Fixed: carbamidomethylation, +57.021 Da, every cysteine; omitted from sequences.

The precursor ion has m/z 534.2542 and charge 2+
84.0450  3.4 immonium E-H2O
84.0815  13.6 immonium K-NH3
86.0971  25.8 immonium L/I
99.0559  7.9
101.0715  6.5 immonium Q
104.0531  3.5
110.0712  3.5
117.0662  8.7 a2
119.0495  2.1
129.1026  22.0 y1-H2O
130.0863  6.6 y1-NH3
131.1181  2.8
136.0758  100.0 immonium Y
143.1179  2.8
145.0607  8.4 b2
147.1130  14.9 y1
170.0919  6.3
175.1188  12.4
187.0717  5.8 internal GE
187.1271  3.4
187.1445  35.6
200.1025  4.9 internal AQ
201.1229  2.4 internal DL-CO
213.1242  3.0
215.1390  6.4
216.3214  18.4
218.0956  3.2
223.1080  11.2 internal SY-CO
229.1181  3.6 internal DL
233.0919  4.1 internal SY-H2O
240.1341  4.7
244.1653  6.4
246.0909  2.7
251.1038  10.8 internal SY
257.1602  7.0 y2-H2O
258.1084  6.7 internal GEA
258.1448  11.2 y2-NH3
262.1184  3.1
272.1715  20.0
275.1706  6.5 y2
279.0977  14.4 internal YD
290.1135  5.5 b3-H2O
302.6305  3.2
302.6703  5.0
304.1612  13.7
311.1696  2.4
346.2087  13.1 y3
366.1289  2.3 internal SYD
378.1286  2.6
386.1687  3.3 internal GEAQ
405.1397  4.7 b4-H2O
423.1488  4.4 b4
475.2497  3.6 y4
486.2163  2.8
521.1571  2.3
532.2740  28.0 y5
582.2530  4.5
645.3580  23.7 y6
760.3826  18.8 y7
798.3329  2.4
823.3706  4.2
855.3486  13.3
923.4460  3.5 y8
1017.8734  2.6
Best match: GSYDLGEAQK, probability 99%
Modifications: none
Explained intensity: 66%
Bond coverage: 8 of 9
From protein: Galectin carbohydrate recognition domain (EmuJ_000226500, A0A087W1R9)
Position in protein: 489-498
Protein's organism: Echinococcus multilocularis

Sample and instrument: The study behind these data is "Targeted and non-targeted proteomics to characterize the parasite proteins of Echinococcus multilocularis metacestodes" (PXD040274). The sample was sourced from Echinococcus multilocularis. Recorded for this sample: material: metacestode vesicle tissue; method: nanoLC C18, Q Exactive, data-dependent label-free. Enzyme: trypsin. MS2 fragmentation method: HCD.